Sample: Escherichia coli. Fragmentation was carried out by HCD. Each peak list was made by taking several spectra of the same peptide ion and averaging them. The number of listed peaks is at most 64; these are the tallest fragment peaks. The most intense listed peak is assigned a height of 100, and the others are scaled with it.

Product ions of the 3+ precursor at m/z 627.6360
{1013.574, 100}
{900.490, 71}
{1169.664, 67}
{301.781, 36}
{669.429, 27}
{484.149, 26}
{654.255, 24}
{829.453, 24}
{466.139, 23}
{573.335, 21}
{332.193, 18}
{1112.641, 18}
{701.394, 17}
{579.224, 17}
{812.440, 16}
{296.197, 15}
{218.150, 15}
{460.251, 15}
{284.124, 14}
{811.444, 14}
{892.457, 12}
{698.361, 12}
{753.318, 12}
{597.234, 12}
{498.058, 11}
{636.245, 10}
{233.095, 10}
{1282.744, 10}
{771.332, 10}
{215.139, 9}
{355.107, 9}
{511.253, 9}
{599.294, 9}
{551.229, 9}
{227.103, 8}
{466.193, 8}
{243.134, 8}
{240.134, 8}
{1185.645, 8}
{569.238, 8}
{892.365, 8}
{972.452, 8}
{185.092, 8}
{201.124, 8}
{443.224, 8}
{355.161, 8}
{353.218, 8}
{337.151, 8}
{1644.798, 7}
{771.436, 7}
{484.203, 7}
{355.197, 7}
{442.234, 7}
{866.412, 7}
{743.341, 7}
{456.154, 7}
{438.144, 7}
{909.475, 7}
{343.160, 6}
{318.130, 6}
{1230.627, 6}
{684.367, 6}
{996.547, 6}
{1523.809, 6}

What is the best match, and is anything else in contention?
EMNGS(ph)LGVLAQQLQNAK
How sure: firm, 99%

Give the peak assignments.
218.150 [y2] | 332.193 [y3] | 460.251 [y4] | 573.335 [y5] | 701.394 [y6] | 829.453 [y7] | 900.490 [y8] | 1013.574 [y9] | 1112.641 [y10] | 1169.664 [y11] | 1282.744 [y12] | 201.124 [y2-NH3] | 443.224 [y4-NH3] | 684.367 [y6-NH3] | 442.234 [y8-NH3(2+)] | 996.547 [y9-NH3] | 233.095 [a2]

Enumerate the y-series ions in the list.
y2, y3, y4, y5, y6, y7, y8, y9, y10, y11 and y12.

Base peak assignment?
Ion y9 is the peak at m/z 1013.574: the last 9 residues (LAQQLQNAK), charge 1+.